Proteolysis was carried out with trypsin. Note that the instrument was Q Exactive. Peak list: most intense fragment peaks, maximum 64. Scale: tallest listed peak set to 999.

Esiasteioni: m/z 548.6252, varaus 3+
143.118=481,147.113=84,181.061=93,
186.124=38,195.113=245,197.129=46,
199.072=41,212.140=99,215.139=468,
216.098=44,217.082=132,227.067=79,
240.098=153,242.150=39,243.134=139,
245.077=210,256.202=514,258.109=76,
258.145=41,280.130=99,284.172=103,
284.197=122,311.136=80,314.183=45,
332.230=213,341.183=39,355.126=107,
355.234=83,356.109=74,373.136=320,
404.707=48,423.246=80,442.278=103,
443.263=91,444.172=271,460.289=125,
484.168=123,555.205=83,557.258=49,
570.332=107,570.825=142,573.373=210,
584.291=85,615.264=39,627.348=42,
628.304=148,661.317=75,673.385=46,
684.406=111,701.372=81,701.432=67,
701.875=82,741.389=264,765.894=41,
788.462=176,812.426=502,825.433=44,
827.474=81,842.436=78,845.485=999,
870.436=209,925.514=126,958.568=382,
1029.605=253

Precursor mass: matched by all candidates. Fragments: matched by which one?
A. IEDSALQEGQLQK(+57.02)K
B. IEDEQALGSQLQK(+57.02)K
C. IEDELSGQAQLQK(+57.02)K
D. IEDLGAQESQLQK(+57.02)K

B: IEDEQALGSQLQK(+57.02)K. The b and y ions that match come to 8 for A, 14 for B, 8 for C and 9 for D.

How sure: probable, 85%
Assignments: 147.113 y1 | 215.139 a2 | 216.098 internal SQ | 217.082 internal ED-CO | 227.067 internal ED-H2O | 240.098 internal EQ-H2O | 242.150 internal QL | 243.134 b2 | 245.077 internal ED | 258.109 internal EQ | 258.145 internal LGS | 314.183 internal QK(+57.02) | 332.230 y2 | 355.126 internal DEQ-H2O | 373.136 internal DEQ | 423.246 y7^2 | 442.278 y3-H2O | 443.263 y3-NH3 | 444.172 internal DEQA | 460.289 y3 | 570.332 y10-H2O^2 | 570.825 y10-NH3^2 | 573.373 y4 | 615.264 b5 | 684.406 y5-NH3 | 701.372 y12^2 | 701.432 y5 | 701.875 y12^2 iso1 | 765.894 y13^2 | 788.462 y6 | 827.474 y7-H2O | 845.485 y7 | 958.568 y8 | 1029.605 y9